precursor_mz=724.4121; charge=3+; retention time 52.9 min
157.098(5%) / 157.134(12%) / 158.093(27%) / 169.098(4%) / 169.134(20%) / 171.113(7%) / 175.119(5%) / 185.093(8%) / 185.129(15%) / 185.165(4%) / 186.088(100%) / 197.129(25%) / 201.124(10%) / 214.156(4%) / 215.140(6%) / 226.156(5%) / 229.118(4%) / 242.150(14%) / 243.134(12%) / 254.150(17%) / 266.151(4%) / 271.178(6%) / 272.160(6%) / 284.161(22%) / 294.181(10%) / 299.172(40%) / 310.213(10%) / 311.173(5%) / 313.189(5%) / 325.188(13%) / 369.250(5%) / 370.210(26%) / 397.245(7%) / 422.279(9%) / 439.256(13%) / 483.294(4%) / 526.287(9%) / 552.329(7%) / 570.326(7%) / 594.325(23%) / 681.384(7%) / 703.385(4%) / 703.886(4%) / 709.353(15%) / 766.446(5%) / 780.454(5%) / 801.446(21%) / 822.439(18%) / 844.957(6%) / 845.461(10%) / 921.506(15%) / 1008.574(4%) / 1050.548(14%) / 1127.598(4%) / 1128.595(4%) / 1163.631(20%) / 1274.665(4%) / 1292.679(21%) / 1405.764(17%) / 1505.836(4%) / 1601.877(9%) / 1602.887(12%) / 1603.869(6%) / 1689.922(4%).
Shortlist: {"[+57.0215]-AGLALSPVIELEVLDGDKFK": "medium"}
Precursor neutral mass: 2170.214 Da
Annotation:
| m/z | ion |
|---|---|
| 157.098 | int SP-CO |
| 157.134 | int LA-CO |
| 158.093 | a2 |
| 169.134 | int PV-CO |
| 171.113 | int GL |
| 185.093 | int SP |
| 185.129 | int LA |
| 186.088 | b2 |
| 197.129 | int PV |
| 201.124 | int LS |
| 215.140 | int IE-CO |
| 229.118 | int EV |
| 242.150 | int GLA |
| 243.134 | int IE |
| 254.150 | int ALS-H2O |
| 266.151 | int SPV-H2O |
| 271.178 | a3 |
| 272.160 | int ALS |
| 284.161 | int SPV |
| 294.181 | y2 |
| 299.172 | b3 |
| 310.213 | int PVI |
| 370.210 | b4 |
| 397.245 | int LSPV |
| 422.279 | y3 |
| 439.256 | int PVIE |
| 483.294 | b5 |
| 570.326 | b6 |
| 594.325 | y5 |
| 681.384 | int PVIELE |
| 703.385 | y12 2+ |
| 703.886 | y12 2+ isotope |
| 709.353 | y6 |
| 766.446 | b8 |
| 801.446 | y14 2+ |
| 822.439 | y7 |
| 844.957 | y15 2+ |
| 845.461 | y15 2+ isotope |
| 921.506 | y8 |
| 1008.574 | b10 |
| 1050.548 | y9 |
| 1163.631 | y10 |
| 1274.665 | y11-H2O |
| 1292.679 | y11 |
| 1405.764 | y12 |
| 1601.877 | y14 |
| 1602.887 | y14 isotope |

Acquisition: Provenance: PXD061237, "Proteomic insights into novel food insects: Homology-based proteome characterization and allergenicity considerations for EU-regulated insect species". Sample conditions: material: dried whole insect powder. The peptides result from digestion with trypsin. Mass spectrometer: Q Exactive HF.